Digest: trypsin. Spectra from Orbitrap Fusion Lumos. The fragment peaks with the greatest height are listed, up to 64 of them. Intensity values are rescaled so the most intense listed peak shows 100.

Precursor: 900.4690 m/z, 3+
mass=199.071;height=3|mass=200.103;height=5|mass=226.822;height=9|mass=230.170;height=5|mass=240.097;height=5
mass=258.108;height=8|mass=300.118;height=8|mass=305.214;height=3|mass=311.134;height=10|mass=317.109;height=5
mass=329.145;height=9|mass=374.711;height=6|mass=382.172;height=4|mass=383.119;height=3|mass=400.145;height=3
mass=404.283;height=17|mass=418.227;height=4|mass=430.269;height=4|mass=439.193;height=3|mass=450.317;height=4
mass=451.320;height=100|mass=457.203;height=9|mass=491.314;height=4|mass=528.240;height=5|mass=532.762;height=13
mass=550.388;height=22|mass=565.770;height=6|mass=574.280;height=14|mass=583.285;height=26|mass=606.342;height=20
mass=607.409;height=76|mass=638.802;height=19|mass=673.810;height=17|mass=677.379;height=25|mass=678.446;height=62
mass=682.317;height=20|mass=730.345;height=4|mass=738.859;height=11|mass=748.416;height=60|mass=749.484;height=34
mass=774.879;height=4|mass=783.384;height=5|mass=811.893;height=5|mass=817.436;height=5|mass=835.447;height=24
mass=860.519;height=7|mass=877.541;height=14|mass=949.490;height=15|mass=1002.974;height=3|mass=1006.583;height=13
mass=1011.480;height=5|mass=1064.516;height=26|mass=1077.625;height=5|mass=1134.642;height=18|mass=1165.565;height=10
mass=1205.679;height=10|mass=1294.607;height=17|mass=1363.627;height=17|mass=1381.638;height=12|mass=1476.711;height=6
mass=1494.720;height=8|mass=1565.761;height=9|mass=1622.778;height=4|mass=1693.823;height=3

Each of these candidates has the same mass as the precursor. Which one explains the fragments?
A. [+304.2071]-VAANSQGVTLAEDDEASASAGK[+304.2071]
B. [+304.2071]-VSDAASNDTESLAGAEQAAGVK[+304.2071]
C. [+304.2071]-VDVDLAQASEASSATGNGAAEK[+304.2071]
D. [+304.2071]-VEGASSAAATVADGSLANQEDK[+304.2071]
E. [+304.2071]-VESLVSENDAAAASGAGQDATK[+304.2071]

The answer is B. Totals of matched b and y ions: 2 for A, 25 for B, 2 for C, 4 for D and 2 for E.

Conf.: near certain
Assignments: 451.32 -> y1 +K[+304.2071]; 550.39 -> y2 +V; 607.41 -> y3 +G; 678.45 -> y4 +A; 749.48 -> y5 +A; 877.54 -> y6 +Q; 1006.58 -> y7 +E; 1077.63 -> y8 +A; 1134.64 -> y9 +G; 1205.68 -> y10 +A; 404.28 -> b1 +[+304.2071]-V; 491.31 -> b2 +S; 606.34 -> b3 +D; 677.38 -> b4 +A; 748.42 -> b5 +A; 835.45 -> b6 +S; 949.49 -> b7 +N; 1064.52 -> b8 +D; 1165.57 -> b9 +T; 1294.61 -> b10 +E; 1381.64 -> b11 +S; 1494.72 -> b12 +L; 1565.76 -> b13 +A; 1622.78 -> b14 +G; 1693.82 -> b15 +A; 860.52 -> y6-NH3; 817.44 -> b6-H2O; 1363.63 -> b11-H2O; 1476.71 -> b12-H2O; 200.10 -> internal-QA; 240.10 -> internal-EQ-H2O; 258.11 -> internal-EQ; 311.13 -> internal-AEQ-H2O; 317.11 -> internal-SND; 329.15 -> internal-AEQ; 305.21 -> tag ion